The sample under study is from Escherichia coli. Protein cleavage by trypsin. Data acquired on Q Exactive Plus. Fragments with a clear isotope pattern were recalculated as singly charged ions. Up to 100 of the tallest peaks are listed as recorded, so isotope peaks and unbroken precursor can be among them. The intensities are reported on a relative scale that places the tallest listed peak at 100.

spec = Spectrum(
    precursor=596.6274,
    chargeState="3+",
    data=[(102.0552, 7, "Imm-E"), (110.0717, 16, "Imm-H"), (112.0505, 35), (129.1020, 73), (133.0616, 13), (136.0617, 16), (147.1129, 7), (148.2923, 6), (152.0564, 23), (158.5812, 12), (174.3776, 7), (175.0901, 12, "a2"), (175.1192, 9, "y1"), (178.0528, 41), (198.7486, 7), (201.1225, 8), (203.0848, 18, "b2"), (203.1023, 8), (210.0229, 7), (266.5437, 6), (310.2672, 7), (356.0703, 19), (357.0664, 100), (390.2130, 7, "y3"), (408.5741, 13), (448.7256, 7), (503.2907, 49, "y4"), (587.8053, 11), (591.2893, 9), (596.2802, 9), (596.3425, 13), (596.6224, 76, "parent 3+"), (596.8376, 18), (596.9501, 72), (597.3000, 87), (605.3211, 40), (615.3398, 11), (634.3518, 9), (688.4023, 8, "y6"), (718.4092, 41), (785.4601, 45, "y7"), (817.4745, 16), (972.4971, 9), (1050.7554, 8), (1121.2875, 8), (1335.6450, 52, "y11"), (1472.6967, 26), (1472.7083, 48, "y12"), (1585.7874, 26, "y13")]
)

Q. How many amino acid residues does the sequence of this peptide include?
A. 15 amino acid residues.

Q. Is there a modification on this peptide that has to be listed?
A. Affirmative: carbamidomethylation on C6.

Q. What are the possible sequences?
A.
#1 AMLHFC[Carbamidomethyl]ENPGKIQSR	very strong

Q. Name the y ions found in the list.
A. y1, y3, y4, y6, y7, y11, y12 and y13.

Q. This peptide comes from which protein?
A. Aerobic respiration control protein ArcA (arcA, P0A9Q3), residues 168 to 182.